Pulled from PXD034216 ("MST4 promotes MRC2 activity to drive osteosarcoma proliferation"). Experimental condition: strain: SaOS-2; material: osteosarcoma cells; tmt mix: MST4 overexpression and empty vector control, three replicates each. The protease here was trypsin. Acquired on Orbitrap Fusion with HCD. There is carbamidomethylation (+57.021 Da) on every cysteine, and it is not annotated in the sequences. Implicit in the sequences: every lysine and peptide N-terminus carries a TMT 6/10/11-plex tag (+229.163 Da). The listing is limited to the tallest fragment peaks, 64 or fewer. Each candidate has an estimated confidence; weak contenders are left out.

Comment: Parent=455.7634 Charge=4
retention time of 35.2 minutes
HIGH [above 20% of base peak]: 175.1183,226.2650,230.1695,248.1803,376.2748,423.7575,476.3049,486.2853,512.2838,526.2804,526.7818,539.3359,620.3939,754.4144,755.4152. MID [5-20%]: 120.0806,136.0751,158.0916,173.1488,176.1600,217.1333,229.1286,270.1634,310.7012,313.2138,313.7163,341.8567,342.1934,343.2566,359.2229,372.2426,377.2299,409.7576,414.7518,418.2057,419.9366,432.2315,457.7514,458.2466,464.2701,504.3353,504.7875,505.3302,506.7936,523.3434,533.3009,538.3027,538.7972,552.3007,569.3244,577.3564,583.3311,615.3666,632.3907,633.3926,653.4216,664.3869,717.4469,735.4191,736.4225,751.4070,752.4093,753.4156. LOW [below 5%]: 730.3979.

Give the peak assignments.
y(1) +K at 376.2748, y(2) +F at 523.3434, y(3) +P at 620.3939, y(3)^2 at 310.7012, y(4) +P at 717.4469, y(4)^2 at 359.2229, b(2) +SD at 432.2315, b(4)^2 +GK at 423.7575, b(6)^2 +PC at 552.3007, y(2)-H2O at 505.3302, b(4)-H2O^2 at 414.7518, immonium F at 120.0806, tag ion at 230.1695

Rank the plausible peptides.
SDGKPCPPFK
Confidence: 99%
Other candidates: none found

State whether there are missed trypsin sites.
It has none.

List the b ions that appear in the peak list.
b2, b4 and b6.

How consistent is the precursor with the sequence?
Referenced to the computed m/z of 455.7640, the error is -1.4 ppm.

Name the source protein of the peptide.
Replication factor C subunit 4 (RFC4, P35249), residues 136 to 145.